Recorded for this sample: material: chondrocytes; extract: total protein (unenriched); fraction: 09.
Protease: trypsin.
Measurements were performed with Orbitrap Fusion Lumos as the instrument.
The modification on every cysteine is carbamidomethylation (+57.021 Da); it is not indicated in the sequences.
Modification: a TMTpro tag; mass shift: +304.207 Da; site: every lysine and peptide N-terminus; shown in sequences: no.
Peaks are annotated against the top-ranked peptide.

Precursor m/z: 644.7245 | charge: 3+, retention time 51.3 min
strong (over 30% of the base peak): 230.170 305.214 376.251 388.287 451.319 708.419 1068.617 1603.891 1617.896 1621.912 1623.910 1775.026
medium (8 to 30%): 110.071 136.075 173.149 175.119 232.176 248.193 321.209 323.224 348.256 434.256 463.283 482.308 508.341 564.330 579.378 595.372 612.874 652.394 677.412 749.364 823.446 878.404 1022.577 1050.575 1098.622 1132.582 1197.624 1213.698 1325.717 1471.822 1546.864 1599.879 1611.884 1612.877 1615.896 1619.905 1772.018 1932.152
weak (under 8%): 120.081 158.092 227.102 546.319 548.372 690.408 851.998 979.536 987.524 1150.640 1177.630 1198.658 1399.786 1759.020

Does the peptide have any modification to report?
The answer is no.

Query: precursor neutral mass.
The value is 1931.152 Da, the product of (m/z − 1.00728) and 3.

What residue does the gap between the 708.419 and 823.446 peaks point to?
The gap comes to 115.027. The residue that fits is aspartate (D), residue mass 115.027.

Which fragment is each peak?
305.214 tag ion, 451.319 y1+, 376.251 b1+, 708.419 y3+, 1932.152 parent+, 823.446 y4+, 564.330 b3+, 463.283 b2+, 677.412 b4+, 348.256 a1+, 579.378 y2+, 612.874 b6++, 690.408 y3-H2O+, 546.319 b3-H2O+

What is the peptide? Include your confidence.
  ASTLKDEQK (confidence 0.99)

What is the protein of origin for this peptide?
Trafficking protein particle complex subunit 11 (Trappc11, B2RXC1), residues 523 to 531.

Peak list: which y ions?
y1, y2, y3 and y4.